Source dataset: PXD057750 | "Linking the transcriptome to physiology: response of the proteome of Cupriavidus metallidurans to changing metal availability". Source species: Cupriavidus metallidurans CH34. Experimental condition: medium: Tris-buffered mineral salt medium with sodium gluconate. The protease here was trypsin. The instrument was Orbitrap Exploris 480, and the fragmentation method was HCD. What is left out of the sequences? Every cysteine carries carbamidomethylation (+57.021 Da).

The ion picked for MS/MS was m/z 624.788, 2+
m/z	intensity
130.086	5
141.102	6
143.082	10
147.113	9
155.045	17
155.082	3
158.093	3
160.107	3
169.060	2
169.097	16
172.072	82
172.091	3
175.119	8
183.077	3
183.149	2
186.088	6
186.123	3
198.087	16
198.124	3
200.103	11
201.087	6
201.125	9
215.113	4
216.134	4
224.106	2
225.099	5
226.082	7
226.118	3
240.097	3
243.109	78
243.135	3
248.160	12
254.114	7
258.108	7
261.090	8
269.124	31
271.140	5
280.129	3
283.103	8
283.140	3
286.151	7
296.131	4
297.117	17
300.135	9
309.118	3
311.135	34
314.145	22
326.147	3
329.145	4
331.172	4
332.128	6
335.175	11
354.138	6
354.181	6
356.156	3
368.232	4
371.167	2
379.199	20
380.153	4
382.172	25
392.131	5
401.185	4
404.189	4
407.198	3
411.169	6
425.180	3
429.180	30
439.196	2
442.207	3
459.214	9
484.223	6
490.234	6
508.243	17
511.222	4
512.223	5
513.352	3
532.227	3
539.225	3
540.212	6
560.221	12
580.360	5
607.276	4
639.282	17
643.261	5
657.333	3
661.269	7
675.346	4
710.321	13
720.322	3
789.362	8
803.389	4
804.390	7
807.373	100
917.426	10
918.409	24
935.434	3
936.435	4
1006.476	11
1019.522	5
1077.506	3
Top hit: GNAAQPAMEMTK - 99%
Theoretical neutral mass: 1247.5638 Da
Bonds covered: 10 of 11
Protein: 5-methyltetrahydropteroyltriglutamate--homocysteine methyltransferase (metE, Q1LEK0)
Location: 101-112
Species: Cupriavidus metallidurans
Observed mass: 1247.561 Da
Residues whose order the peaks leave open: G1-N2
Ion assignments:
130.086 → y1-NH3+
141.102 → int PA-CO
143.082 → int AA
147.113 → y1+
155.045 → b2-NH3+
158.093 → int NA-CO
169.097 → int PA
172.072 → b2+
186.088 → int NA
198.124 → int QP-CO
200.103 → int AQ
215.113 → a3+
225.099 → b3-H2O+
226.082 → b3-NH3+
226.118 → int QP
243.109 → b3+
248.160 → y2+
261.090 → int ME
271.140 → int AAQ
286.151 → a4+
296.131 → b4-H2O+
297.117 → b4-NH3+
300.135 → int PAM
314.145 → b4+
332.128 → int AME
379.199 → y3+
392.131 → int MEM
404.189 → y7++
425.180 → b5-NH3+
429.180 → int PAME
442.207 → b5+
459.214 → y8-H2O++
490.234 → y4-H2O+
508.243 → y4+
560.221 → int PAMEM
639.282 → y5+
661.269 → int PAMEMT
710.321 → y6+
789.362 → y7-H2O+
807.373 → y7+
917.426 → y8-H2O+
918.409 → y8-NH3+
935.434 → y8+
936.435 → y8+ 13C
1006.476 → y9+
1077.506 → y10+